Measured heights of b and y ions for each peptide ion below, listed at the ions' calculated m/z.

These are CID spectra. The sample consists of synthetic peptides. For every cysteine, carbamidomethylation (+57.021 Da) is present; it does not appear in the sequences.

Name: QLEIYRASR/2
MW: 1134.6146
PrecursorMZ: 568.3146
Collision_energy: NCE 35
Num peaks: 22
175.1190 91 y1
242.1499 130 b2
245.1482 77 y4²⁺
262.1510 94 y2
326.6799 53 y5²⁺
333.1881 14 y3
371.1925 416 b3
383.2219 49 y6²⁺
402.2242 53 b6²⁺
447.7432 292 y7²⁺
481.2587 150 b8²⁺
484.2766 72 b4
489.2892 116 y4
504.2853 639 y8²⁺
647.3399 132 b5
652.3525 97 y5
765.4366 999 y6
803.4410 90 b6
874.4781 185 b7
894.4792 182 y7
961.5101 147 b8
1007.5632 195 y8

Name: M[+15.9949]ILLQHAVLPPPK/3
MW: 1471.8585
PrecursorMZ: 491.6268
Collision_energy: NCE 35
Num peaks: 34
147.1128 8 y1
171.1128 6 y3²⁺
219.6392 30 y4²⁺
244.1656 22 y2
261.1267 125 b2
276.1812 18 y5²⁺
341.2183 39 y3
361.2340 14 y7²⁺
374.2108 142 b3
376.7098 97 b6²⁺
412.2284 116 b7²⁺
429.7634 152 y8²⁺
438.2711 279 y4
461.7626 57 b8²⁺
487.2949 1 b4
493.7927 4 y9²⁺
518.3046 70 b9²⁺
550.3348 461 y10²⁺
551.3552 174 y5
566.8310 34 b10²⁺
606.8768 999 y11²⁺
615.3535 45 b5
615.3574 45 b11²⁺
650.4236 139 y6
663.4188 140 y12²⁺
663.8838 140 b12²⁺
721.4607 95 y7
752.4124 17 b6
823.4495 11 b7
858.5196 24 y8
922.5179 26 b8
986.5782 5 y9
1035.6019 13 b9
1099.6622 1 y10

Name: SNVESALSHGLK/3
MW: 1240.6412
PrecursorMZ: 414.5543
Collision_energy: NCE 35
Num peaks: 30
130.6021 10 y2²⁺
147.1128 13 y1
159.1128 14 y3²⁺
202.0822 311 b2
227.6423 15 y4²⁺
260.1969 8 y2
271.1583 19 y5²⁺
301.1506 105 b3
317.2183 24 y3
327.7003 122 y6²⁺
363.2189 92 y7²⁺
406.7349 852 y8²⁺
430.1932 15 b4
454.2773 21 y4
471.2562 776 y9²⁺
491.7331 7 b10²⁺
517.2253 13 b5
520.7904 999 y10²⁺
541.3093 51 y5
548.2751 15 b11²⁺
577.8118 123 y11²⁺
588.2624 8 b6
654.3933 39 y6
701.3464 2 b7
725.4304 7 y7
788.3785 1 b8
812.4625 19 y8
925.4374 1 b9
941.5051 1 y9
982.4589 1 b10

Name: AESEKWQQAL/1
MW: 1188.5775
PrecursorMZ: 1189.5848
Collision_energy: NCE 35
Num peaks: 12
417.1616 49 b4
459.2562 7 y4
545.2566 127 b5
645.3355 62 y5
731.3359 537 b6
773.4304 192 y6
859.3945 446 b7
902.4730 60 y7
987.4531 653 b8
989.5051 293 y8
1058.4901 999 b9
1118.5476 12 y9

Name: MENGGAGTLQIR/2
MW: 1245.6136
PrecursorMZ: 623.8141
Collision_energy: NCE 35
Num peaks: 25
175.1190 20 y1
261.0904 160 b2
288.2030 132 y2
344.2110 15 y6²⁺
375.1333 136 b3
408.2403 44 y8²⁺
416.2616 295 y3
432.1548 140 b4
489.1762 136 b5
493.7725 325 y10²⁺
529.3456 461 y4
558.2938 196 y11²⁺
560.2133 356 b6
617.2348 77 b7
630.3933 188 y5
687.4148 999 y6
718.2825 73 b8
758.4519 327 y7
815.4734 216 y8
831.3665 59 b9
872.4948 483 y9
959.4251 126 b10
986.5378 610 y10
1072.5092 140 b11
1115.5803 20 y11

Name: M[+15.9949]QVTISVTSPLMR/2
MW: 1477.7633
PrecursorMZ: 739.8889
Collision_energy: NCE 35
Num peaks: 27
276.1013 118 b2
306.1594 8 y2
352.6916 11 y6²⁺
375.1697 262 b3
402.2258 18 y7²⁺
419.2435 9 y3
476.2173 90 b4
502.2839 20 y9²⁺
516.2963 424 y4
589.3014 162 b5
602.3419 31 y11²⁺
603.3283 400 y5
666.3712 41 y12²⁺
676.3334 117 b6
704.3760 710 y6
775.4019 85 b7
803.4444 230 y7
876.4495 137 b8
890.4764 999 y8
963.4816 107 b9
1003.5605 283 y9
1060.5343 35 b10
1104.6082 608 y10
1173.6184 15 b11
1203.6765 249 y11
1304.6588 30 b12
1331.7351 68 y12

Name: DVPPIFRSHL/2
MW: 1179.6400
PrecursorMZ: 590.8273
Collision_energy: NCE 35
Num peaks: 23
215.1026 5 b2
269.1608 1 y2
312.1554 5 b3
330.1848 1 y5²⁺
356.1928 2 y3
386.7269 4 y6²⁺
409.2082 3 b4
413.2345 1 b7²⁺
435.2532 40 y7²⁺
483.7796 999 y8²⁺
512.2939 7 y4
522.2922 3 b5
525.2800 20 b9²⁺
533.3138 58 y9²⁺
659.3624 14 y5
669.3607 2 b6
772.4464 8 y6
825.4617 2 b7
869.4992 59 y7
912.4938 2 b8
966.5519 29 y8
1049.5527 2 b9
1065.6204 1 y9

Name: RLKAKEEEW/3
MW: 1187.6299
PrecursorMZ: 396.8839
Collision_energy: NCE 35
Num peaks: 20
205.0972 127 y1
235.1659 3 b4²⁺
270.1924 12 b2
299.2134 11 b5²⁺
334.1397 4 y2
363.7347 18 b6²⁺
398.2874 1 b3
428.2560 71 b7²⁺
460.2296 2 y7²⁺
463.1823 4 y3
469.3245 11 b4
492.7773 999 b8²⁺
592.2249 1 y4
597.4195 6 b5
720.3199 2 y5
726.4621 3 b6
791.3570 3 y6
855.5047 1 b7
919.4520 1 y7
1032.5360 1 y8

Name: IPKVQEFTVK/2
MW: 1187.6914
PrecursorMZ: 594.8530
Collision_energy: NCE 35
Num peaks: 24
211.1441 31 b2
246.1812 9 y2
283.6867 3 b5²⁺
312.1736 1 y5²⁺
339.2391 39 b3
347.2289 22 y3
348.2080 8 b6²⁺
376.2029 4 y6²⁺
438.3075 56 b4
472.2660 9 b8²⁺
489.7846 530 y8²⁺
494.2973 69 y4
521.8002 22 b9²⁺
538.3110 999 y9²⁺
566.3661 55 b5
623.3399 41 y5
695.4086 42 b6
751.3985 127 y6
842.4771 22 b7
850.4669 200 y7
943.5247 16 b8
978.5618 96 y8
1042.5931 57 b9
1075.6146 19 y9

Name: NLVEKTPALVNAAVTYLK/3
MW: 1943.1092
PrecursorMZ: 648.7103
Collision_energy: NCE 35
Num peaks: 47
212.1337 6 y3²⁺
228.1343 59 b2
260.1969 17 y2
292.6738 4 b5²⁺
312.1918 8 y5²⁺
327.2027 89 b3
343.1976 8 b6²⁺
383.2289 7 y7²⁺
423.2602 90 y3
427.2425 21 b8²⁺
440.2504 59 y8²⁺
456.2453 31 b4
483.7846 120 b9²⁺
489.7846 105 y9²⁺
524.3079 219 y4
533.3188 208 b10²⁺
546.3266 39 y10²⁺
581.8452 89 y11²⁺
584.3402 64 b5
590.3402 250 b11²⁺
623.3763 206 y5
625.8588 468 b12²⁺
630.3715 261 y12²⁺
661.3774 99 b13²⁺
680.8954 15 y13²⁺
685.3879 46 b6
694.4134 360 y6
710.9116 102 b14²⁺
744.9429 43 y14²⁺
761.4354 147 b15²⁺
765.4505 147 y7
782.4407 12 b7
809.4642 363 y15²⁺
842.9670 157 b16²⁺
853.4778 60 b8
858.9984 999 y16²⁺
879.4935 376 y8
915.5404 13 y17²⁺
966.5618 101 b9
978.5618 55 y9
1065.6302 59 b10
1091.6459 12 y10
1162.6830 2 y11
1179.6732 3 b11
1259.7358 5 y12
1321.7474 1 b13
1360.7834 3 y13

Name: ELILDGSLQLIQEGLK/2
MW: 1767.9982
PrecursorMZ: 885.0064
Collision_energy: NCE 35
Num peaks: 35
243.1339 1 b2
260.1969 9 y2
317.2183 113 y3
356.2180 150 b3
446.2609 294 y4
469.3021 76 b4
521.3188 13 y9²⁺
564.8348 1 y10²⁺
574.3195 963 y5
584.3290 156 b5
593.3455 8 y11²⁺
641.3505 45 b6
650.8590 15 y12²⁺
687.4036 753 y6
707.4010 448 y13²⁺
728.3825 171 b7
763.9431 359 y14²⁺
800.4876 824 y7
820.4851 16 y15²⁺
841.4666 221 b8
928.5462 999 y8
969.5251 309 b9
1041.6302 528 y9
1082.6093 474 b10
1128.6624 280 y10
1185.6837 980 y11
1195.6932 568 b11
1300.7107 836 y12
1323.7518 197 b12
1413.7948 450 y13
1452.7944 164 b13
1509.8159 63 b14
1526.8788 32 y14
1622.9000 169 b15
1639.9629 1 y15

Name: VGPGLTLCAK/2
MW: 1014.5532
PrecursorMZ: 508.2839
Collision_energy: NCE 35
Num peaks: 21
147.1128 12 y1
157.0972 28 b2
218.1499 45 y2
254.1499 23 b3
296.6598 10 y5²⁺
311.1714 77 b4
353.2018 21 y6²⁺
378.1806 183 y3
381.7126 12 y7²⁺
424.2554 518 b5
458.7497 735 y9²⁺
491.2646 501 y4
525.3031 75 b6
592.3123 999 y5
638.3872 74 b7
705.3964 260 y6
762.4178 246 y7
798.4178 46 b8
859.4706 191 y8
869.4550 86 b9
916.4921 163 y9